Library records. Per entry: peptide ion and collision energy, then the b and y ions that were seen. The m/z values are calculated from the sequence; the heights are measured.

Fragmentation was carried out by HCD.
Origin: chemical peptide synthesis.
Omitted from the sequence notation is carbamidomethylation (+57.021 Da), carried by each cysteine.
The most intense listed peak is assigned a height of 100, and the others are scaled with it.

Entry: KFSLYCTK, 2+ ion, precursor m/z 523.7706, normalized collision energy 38
147.113 22 [y1]
248.160 43 [y2]
276.171 12 [b2]
363.203 4 [b3]
408.191 100 [y3]
476.287 4 [b4]
571.254 59 [y4]
639.350 4 [b5]
684.339 14 [y5]
771.371 55 [y6]
900.428 4 [b7]
918.439 33 [y7]

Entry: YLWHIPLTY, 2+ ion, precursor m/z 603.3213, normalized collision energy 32
182.081 84 [y1]
277.155 9 [b2]
283.129 65 [y2]
357.192 2 [b5(2+)]
396.213 2 [y3]
405.719 9 [b6(2+)]
463.234 3 [b3]
493.266 13 [y4]
512.784 4 [b8(2+)]
600.293 61 [b4]
606.350 4 [y5]
713.377 100 [b5]
810.430 17 [b6]
923.514 25 [b7]
929.488 4 [y7]
1024.562 6 [b8]

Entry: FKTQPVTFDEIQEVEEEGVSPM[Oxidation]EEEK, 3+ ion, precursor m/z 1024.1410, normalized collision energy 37
147.113 15 [y1]
276.171 23 [b2]
377.218 6 [b3]
389.668 5 [y6(2+)]
405.198 16 [y3]
433.184 6 [y7(2+)]
505.277 20 [b4]
534.241 33 [y4]
653.838 4 [b11(2+)]
681.276 11 [y5]
701.398 15 [b6]
717.867 5 [b12(2+)]
778.329 100 [y6]
782.388 6 [b13(2+)]
865.361 84 [y7]
949.514 10 [b8]
964.429 15 [y8]
1021.451 48 [y9]
1064.541 19 [b9]
1150.493 19 [y10]
1193.584 33 [b10]
1195.573 5 [b21(2+)]
1306.668 15 [b11]
1408.578 8 [y12]
1434.726 9 [b12]
1507.647 5 [y13]
1563.769 6 [b13]

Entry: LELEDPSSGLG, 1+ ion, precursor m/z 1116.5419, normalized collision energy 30
243.134 24 [b2]
333.177 5 [y4]
356.218 13 [b3]
485.261 6 [b4]
517.262 100 [y6]
600.288 16 [b5]
632.289 15 [y7]
928.426 12 [b9]
1041.510 7 [b10]

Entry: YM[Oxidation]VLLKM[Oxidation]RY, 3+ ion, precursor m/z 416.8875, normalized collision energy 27
182.081 6 [y1]
307.160 11 [y4(2+)]
311.106 19 [b2]
338.182 4 [y2]
363.702 19 [y5(2+)]
410.174 17 [b3]
420.244 28 [y6(2+)]
469.778 75 [y7(2+)]
485.218 26 [y3]
523.258 10 [b4]
534.291 4 [b8(2+)]
543.296 100 [y8(2+)]
613.313 23 [y4]
636.343 1 [b5]
726.397 25 [y5]
839.481 12 [y6]

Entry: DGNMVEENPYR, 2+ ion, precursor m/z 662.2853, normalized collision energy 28
173.056 5 [b2]
175.119 4 [y1]
287.099 50 [b3]
338.182 2 [y2]
418.139 18 [b4]
435.235 20 [y3]
517.208 6 [b5]
549.278 17 [y4]
646.250 2 [b6]
678.321 24 [y5]
807.363 100 [y6]
906.432 64 [y7]
1037.472 19 [y8]

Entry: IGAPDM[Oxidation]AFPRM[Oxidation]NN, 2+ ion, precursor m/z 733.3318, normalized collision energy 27
133.061 2 [y1]
171.113 8 [b2]
242.150 7 [b3]
247.104 2 [y2]
454.230 2 [b5]
506.721 1 [y8(2+)]
550.240 5 [y4]
601.265 1 [b6]
612.760 100 [y10(2+)]
647.293 35 [y5]
648.279 26 [y11(2+)]
667.305 2 [b12(2+)]
672.302 2 [b7]
676.790 4 [y12(2+)]
794.361 8 [y6]
819.371 6 [b8]
865.398 6 [y7]
1012.434 4 [y8]
1127.461 3 [y9]
1224.514 6 [y10]
1352.572 1 [y12]

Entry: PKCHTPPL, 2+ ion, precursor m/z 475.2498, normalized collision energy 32
132.102 2 [y1]
226.155 5 [b2]
229.155 71 [y2]
312.650 3 [b5(2+)]
326.207 100 [y3]
361.176 17 [b6(2+)]
386.186 4 [b3]
409.703 10 [b7(2+)]
427.255 2 [y4]
523.245 6 [b4]
624.292 20 [b5]
721.345 6 [b6]
724.345 3 [y6]
852.440 5 [y7]